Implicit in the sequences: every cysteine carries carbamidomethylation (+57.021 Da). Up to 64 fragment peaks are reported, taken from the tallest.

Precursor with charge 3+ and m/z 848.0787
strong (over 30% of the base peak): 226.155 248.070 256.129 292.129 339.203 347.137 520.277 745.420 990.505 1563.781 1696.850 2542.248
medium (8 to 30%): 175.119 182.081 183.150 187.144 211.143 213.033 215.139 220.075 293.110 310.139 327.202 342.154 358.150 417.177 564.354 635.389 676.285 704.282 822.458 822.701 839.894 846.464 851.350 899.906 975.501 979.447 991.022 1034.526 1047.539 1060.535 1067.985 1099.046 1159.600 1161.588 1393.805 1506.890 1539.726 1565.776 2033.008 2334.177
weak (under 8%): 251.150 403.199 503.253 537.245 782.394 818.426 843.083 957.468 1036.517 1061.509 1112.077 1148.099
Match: SCVYGHFKPGFTWETPKPLQY
Conf.: secure, 99%
Modified residues: only the fixed ones; Chemical formula: C121H168N28O31S; Theoretical neutral mass: 2541.2151 Da; Intensity explained: 55%; Bonds covered: 13 of 20; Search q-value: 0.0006; Species: Nematostella vectensis; Neutral mass: 2541.214 Da
Assigned peaks: 182.081 y1, 183.150 int. PL-CO, 211.143 int. PL, 220.075 a2, 226.155 int. KP, 248.070 b2, 292.129 y2-H2O, 293.110 y2-NH3, 310.139 y2, 327.202 int. TPK, 339.203 int. PLQ, 342.154 int. GHF, 347.137 b3, 358.150 int. YGH, 403.199 int. PGFT, 417.177 b7-H2O²⁺, 503.253 y4-NH3, 520.277 y4, 676.285 a6, 704.282 b6, 745.420 y6, 782.394 y13²⁺, 846.464 y7, 851.350 b7, 975.501 y8, 979.447 b8, 1148.099 y19²⁺, 1161.588 y9, 1563.781 y13, 2033.008 y17

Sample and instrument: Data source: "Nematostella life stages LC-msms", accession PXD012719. The sample comes from Nematostella vectensis. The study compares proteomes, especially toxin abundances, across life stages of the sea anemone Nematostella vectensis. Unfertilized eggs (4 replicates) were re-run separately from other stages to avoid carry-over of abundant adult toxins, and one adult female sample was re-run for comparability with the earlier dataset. Protease for the digest: trypsin. The instrument in this experiment was Q Exactive. Note that fragments of known charge are reported as if singly charged.